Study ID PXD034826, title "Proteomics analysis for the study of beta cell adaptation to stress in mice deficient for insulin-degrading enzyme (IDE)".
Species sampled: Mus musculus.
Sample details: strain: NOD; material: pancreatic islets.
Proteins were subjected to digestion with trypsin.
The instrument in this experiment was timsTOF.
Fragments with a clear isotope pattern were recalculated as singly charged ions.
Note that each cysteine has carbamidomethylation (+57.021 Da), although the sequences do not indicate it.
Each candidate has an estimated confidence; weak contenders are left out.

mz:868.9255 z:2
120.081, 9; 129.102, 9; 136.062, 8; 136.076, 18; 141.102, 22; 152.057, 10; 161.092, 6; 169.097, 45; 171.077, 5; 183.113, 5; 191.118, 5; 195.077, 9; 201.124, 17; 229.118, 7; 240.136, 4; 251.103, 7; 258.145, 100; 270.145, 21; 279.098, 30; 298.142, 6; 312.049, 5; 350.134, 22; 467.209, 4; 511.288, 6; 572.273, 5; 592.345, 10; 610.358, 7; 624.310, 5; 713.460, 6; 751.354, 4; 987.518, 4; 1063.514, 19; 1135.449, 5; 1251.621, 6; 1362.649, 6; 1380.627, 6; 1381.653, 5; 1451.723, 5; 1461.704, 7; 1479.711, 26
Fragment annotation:
y2 161.092
y3 258.145
b2 229.118
b13 1380.627
b14 1479.711
y3-H2O 240.136
b3-H2O 298.142
b14-H2O 1461.704
a2 201.124
a14 1451.723
Sequences that fit:
1. EVSTPQDVHTTQGVPAA | probable
Modified residues: none | Formula: C73H117N21O28 | Monoisotopic mass: 1735.8377 Da | Mass error: -0.7 ppm | Explained intensity: 37% | Bonds covered: 4 of 16 | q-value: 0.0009 | Protein match: Intermembrane lipid transfer protein VPS13C (Vps13c, Q8BX70) | Protein's organism: Mus musculus | Neutral mass: 1735.836 Da | Stretches of unproven order: E1-V2, S3-G13